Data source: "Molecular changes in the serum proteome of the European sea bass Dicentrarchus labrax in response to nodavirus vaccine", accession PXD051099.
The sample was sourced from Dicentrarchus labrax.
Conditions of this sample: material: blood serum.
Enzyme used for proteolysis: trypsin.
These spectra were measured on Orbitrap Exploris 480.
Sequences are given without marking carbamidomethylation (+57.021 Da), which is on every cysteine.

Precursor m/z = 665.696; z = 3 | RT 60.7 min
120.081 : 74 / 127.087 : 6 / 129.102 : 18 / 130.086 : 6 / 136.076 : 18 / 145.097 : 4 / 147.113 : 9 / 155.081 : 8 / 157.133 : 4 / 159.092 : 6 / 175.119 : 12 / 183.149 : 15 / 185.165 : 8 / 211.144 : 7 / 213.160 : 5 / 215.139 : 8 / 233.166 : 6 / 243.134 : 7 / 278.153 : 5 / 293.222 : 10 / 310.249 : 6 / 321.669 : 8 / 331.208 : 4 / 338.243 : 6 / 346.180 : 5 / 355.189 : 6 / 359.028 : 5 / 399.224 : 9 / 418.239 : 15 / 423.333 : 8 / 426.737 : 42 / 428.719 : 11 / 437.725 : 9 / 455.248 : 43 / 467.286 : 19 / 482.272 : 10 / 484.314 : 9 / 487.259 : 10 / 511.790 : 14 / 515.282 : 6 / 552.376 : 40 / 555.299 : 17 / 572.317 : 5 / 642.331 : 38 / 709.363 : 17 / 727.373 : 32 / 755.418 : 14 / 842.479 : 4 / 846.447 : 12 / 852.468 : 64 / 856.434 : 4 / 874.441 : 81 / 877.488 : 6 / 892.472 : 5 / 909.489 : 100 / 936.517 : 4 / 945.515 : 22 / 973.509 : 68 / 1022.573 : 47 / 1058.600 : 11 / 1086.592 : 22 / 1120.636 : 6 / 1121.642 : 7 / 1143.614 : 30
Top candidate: RPLDGTSFVLGPLSHSGVR 0.99
Modified residues: none; Monoisotopic mass: 1994.0698 Da; Source protein: Uncharacterized protein (LOC127362983, A0A8C4DQW5); Location: 57-75; Species: Dicentrarchus labrax
Interpreted peaks: y9 = 909.49 | b8 = 874.44 | immonium F = 120.08 | b9 = 973.51 | y8 = 852.47 | y10 = 1022.57 | y9^2 = 455.25 | y8^2 = 426.74 | y6 = 642.33 | b7 = 727.37 | b11 = 1143.61 | a9 = 945.52 | b10 = 1086.59 | y5 = 555.30 | b7-H2O = 709.36 | PL-CO internal = 183.15 | y4 = 418.24 | y10^2 = 511.79 | y7 = 755.42 | y1 = 175.12 | a8 = 846.45 | a10 = 1058.60 | b8-H2O^2 = 428.72 | b4 = 482.27 | b9^2 = 487.26 | b8^2 = 437.73 | GP internal = 155.08 | y6^2 = 321.67 | VL-CO internal = 185.17 | PL internal = 211.14 | y11 = 1121.64 | b7-H2O^2 = 355.19 | GP-CO internal = 127.09 | VL internal = 213.16 | b11^2 = 572.32 | y5^2 = 278.15 | b8-H2O = 856.43 | y3 = 331.21